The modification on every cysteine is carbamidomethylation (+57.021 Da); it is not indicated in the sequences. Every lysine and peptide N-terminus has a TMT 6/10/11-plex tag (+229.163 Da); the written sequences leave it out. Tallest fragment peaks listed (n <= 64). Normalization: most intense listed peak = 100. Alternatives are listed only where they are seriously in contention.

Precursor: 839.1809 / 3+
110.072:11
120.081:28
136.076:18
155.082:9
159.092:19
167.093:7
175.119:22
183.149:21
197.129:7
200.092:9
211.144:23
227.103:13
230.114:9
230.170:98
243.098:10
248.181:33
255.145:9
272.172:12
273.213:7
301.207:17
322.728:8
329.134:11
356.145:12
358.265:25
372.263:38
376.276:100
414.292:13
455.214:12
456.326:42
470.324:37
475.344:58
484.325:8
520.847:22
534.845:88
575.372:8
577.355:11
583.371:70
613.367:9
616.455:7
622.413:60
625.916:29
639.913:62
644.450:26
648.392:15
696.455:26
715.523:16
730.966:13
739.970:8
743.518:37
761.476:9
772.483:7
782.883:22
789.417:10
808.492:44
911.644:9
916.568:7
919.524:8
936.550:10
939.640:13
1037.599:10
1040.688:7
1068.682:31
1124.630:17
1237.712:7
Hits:
- GKVPVEPLLSTQWFVK	near certain
Modifications: only the fixed ones
Calculated monoisotopic mass: 2514.5183 Da
Order not shown by the fragments: G1-K2, P4-V5
Annotation: imm F at 120.081; imm W at 159.092; internal-PL-28 at 183.149; internal-VP at 197.129; internal-PL at 211.144; internal-EP at 227.103; internal-TQ at 230.114; cleaved tag at 230.170; b2(2+) at 322.728; y1-18 at 358.265; b3(2+) at 372.263; y1 at 376.276; b5(2+) at 470.324; y2 at 475.344; b6(2+) at 534.845; b7(2+) at 583.371; a2 at 616.455; y3 at 622.413; b8(2+) at 639.913; b2 at 644.450; b9(2+) at 696.455; a3 at 715.523; b10-18(2+) at 730.966; b10(2+) at 739.970; b3 at 743.518; y4 at 808.492; a5 at 911.644; y5-17 at 919.524; y5 at 936.550; b5 at 939.640; y6 at 1037.599; a6 at 1040.688; b6 at 1068.682; y7 at 1124.630; y8 at 1237.712

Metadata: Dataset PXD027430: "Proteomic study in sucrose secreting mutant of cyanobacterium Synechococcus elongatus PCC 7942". The origin of the sample is Synechococcus elongatus PCC 7942 = FACHB-805. Proteomic analysis of a Synechococcus elongatus PCC 7942 strain engineered for inducible sucrose secretion, to see how sucrose export changes the proteome. Samples were TMT-labelled and pooled, so the single run holds several conditions mixed together. Enzyme used for proteolysis: trypsin. Which instrument? Q Exactive HF.